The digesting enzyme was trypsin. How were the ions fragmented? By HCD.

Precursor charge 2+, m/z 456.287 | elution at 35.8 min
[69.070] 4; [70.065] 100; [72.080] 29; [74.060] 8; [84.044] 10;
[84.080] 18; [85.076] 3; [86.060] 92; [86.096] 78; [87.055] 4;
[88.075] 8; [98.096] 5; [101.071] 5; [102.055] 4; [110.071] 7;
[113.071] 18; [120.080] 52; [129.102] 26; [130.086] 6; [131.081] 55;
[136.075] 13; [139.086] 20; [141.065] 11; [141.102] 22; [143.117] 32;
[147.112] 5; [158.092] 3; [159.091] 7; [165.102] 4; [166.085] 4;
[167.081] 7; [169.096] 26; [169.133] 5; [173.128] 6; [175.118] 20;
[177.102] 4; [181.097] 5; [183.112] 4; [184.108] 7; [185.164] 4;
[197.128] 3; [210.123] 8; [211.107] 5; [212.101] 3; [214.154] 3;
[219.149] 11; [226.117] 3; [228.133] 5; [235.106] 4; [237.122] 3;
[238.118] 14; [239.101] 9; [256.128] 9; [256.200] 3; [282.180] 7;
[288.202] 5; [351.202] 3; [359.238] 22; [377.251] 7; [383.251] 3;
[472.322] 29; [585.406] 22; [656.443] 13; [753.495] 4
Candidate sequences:
- [Carbamidomethyl]-TPALIALR - tentative
- [Carbamidomethyl]-TPALIAIR - speculative
Matched peaks under the best match: 175.12: y1 +R; 288.20: y2 +L; 359.24: y3 +A; 472.32: y4 +I; 585.41: y5 +L; 656.44: y6 +A; 753.50: y7 +P; 377.25: y7++; 256.13: b2 +[Carbamidomethyl]-TP; 158.09: y1-NH3; 238.12: b2-H2O; 131.08: a1; 228.13: a2; 141.10: internal PA-CO; 169.10: internal PA; 282.18: internal PAL; 70.07: imm. P; 74.06: imm. T; 86.10: imm. L/I